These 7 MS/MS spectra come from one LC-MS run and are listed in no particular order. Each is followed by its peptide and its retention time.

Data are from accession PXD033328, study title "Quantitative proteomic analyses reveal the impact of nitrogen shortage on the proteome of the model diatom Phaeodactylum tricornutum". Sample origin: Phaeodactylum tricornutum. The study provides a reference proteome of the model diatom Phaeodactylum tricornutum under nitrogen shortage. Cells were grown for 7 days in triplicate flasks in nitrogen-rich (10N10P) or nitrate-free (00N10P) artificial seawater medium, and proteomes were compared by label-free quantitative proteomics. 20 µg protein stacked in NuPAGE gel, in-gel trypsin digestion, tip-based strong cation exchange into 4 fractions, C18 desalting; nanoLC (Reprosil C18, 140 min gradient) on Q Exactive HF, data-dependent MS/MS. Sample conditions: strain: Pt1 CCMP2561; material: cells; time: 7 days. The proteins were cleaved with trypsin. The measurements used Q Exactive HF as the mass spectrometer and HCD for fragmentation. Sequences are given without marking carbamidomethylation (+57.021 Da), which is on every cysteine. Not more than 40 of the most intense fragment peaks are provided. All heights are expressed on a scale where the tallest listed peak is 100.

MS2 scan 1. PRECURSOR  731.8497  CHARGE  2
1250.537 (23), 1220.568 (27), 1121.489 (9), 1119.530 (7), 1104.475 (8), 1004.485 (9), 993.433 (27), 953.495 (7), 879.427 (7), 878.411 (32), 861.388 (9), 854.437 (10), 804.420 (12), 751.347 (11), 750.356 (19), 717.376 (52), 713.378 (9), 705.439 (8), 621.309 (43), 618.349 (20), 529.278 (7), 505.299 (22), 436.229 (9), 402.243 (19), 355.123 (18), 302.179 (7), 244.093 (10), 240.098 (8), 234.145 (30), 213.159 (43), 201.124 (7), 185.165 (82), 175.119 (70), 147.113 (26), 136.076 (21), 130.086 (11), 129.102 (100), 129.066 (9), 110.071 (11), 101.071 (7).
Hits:
1. VLEQDQEGQNFR | 0.99
Peak assignments: {"immonium Q": 101.071, "y1+": 175.119, "a2+": 185.165, "b2+": 213.159, "int. QD": 244.093, "y3+": 436.229, "y5+": 621.309, "y6+": 750.356, "y7-NH3+": 861.388, "y7+": 878.411, "y8+": 993.433, "y9-NH3+": 1104.475, "y9+": 1121.489, "y10+": 1250.537}
Elution time: 20.0 minutes

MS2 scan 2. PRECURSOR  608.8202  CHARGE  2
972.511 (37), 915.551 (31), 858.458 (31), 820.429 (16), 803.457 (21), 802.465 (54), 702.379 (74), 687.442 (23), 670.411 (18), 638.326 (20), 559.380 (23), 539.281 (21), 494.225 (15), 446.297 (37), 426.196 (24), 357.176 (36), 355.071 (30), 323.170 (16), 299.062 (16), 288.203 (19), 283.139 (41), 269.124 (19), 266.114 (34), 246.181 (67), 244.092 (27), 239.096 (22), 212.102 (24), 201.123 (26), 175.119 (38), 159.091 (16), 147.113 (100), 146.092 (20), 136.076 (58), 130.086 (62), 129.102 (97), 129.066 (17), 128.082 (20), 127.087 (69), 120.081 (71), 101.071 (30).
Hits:
1. FPNGVGVEELR | 0.99
Peak assignments: {"immonium F": 120.081, "y1+": 175.119, "y2+": 288.203, "y6+": 702.379, "y9+": 972.511}
Elution time: 51.8 minutes

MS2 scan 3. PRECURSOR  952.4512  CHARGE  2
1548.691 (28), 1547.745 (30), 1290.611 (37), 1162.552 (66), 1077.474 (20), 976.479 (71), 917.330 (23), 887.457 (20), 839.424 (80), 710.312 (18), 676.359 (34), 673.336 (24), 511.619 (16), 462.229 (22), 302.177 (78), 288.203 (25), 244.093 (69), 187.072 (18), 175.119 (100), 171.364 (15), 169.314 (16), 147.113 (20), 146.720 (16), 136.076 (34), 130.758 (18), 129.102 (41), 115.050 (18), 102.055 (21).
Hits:
1. GGEIGAEQWHYTIESAR | 0.99
Peak assignments: {"immonium E": 102.055, "b2+": 115.050, "immonium Y": 136.076, "y1+": 175.119, "int. GE": 187.072, "b3+": 244.093, "y4+": 462.229, "y6+": 676.359, "y7+": 839.424, "y8+": 976.479, "y9+": 1162.552, "y10+": 1290.611, "y13+": 1547.745}
Elution time: 52.0 minutes

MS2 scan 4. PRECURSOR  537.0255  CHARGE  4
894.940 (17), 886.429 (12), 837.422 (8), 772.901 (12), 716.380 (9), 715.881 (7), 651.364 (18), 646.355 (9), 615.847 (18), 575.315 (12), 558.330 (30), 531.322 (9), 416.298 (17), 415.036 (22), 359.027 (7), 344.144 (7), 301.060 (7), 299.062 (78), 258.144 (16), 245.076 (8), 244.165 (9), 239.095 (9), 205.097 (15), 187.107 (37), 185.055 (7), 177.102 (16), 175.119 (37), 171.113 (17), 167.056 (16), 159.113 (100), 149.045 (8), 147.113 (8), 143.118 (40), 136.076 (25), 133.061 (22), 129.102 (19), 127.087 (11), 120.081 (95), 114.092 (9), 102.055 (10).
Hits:
1. SVAVDENEADSIIRDDLKR | 0.99
Peak assignments: {"immonium E": 102.055, "int. VA-CO": 143.118, "a2+": 159.113, "int. VA": 171.113, "y1+": 175.119, "b2+": 187.107, "int. DE": 245.076, "b3+": 258.144, "int. VDE": 344.144, "y3+": 416.298, "y4+": 531.322, "y9++": 558.330, "y10++": 615.847, "y5+": 646.355, "y11++": 651.364, "y12++": 715.881, "y12++ iso1": 716.380, "y13++": 772.901, "y14++": 837.422, "y15-NH3++": 886.429, "y15++": 894.940}
Elution time: 60.4 minutes

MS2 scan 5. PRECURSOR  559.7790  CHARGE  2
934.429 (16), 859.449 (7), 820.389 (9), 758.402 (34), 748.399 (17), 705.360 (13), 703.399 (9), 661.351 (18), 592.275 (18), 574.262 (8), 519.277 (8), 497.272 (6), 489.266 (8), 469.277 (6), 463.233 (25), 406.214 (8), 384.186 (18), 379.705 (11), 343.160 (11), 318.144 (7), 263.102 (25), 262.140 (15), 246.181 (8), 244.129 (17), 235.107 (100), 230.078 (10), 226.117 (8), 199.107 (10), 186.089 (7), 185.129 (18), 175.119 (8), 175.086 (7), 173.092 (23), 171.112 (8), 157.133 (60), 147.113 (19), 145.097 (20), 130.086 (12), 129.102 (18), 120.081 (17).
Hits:
1. ALNDLEGCVK | 0.99
Peak assignments: {"y1-H2O+": 129.102, "y1-NH3+": 130.086, "y1+": 147.113, "a2+": 157.133, "b2+": 185.129, "y2+": 246.181, "int. LND": 343.160, "y3+": 406.214, "y4+": 463.233, "y5-H2O+": 574.262, "y5+": 592.275, "y6+": 705.360, "y7+": 820.389, "y8+": 934.429}
Elution time: 31.1 minutes

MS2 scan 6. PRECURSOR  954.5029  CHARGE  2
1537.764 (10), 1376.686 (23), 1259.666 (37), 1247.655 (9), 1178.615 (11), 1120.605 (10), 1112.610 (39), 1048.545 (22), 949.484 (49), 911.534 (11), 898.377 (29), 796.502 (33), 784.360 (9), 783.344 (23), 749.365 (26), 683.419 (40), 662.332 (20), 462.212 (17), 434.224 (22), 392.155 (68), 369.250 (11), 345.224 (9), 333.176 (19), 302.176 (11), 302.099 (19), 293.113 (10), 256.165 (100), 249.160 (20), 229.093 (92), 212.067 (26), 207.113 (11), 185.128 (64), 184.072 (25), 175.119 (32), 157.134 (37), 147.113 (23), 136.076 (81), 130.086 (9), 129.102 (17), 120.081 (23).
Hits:
1. AIALYEQAVSLSSLEGEK | 0.99
Peak assignments: {"y1-H2O+": 129.102, "y1-NH3+": 130.086, "immonium Y": 136.076, "y1+": 147.113, "a2+": 157.134, "b2+": 185.128, "b3+": 256.165, "int. YE": 293.113, "y3+": 333.176, "b4+": 369.250, "y4+": 462.212, "y6+": 662.332, "y7+": 749.365, "y9+": 949.484, "y10+": 1048.545, "y12+": 1247.655, "y13+": 1376.686}
Elution time: 90.6 minutes

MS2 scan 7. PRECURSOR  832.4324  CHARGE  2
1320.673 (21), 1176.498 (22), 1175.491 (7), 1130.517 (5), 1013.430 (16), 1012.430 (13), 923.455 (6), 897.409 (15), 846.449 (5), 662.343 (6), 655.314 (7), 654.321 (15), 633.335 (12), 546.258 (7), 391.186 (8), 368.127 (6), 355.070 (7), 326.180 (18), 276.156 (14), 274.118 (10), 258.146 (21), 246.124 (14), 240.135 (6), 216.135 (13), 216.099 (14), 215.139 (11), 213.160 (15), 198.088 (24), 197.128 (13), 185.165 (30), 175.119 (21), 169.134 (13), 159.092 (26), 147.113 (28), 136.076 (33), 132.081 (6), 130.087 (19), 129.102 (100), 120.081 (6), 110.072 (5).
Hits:
1. QSKPVYDALSAIDEK | 0.99
Peak assignments: {"y1-H2O+": 129.102, "y1-NH3+": 130.087, "immonium Y": 136.076, "y1+": 147.113, "b2-H2O+": 198.088, "b2+": 216.099, "y2-H2O+": 258.146, "y2+": 276.156, "b3-H2O+": 326.180, "y3+": 391.186, "int. PVYDA": 546.258, "y6+": 662.343, "y8+": 846.449, "y12+": 1320.673}
Elution time: 53.8 minutes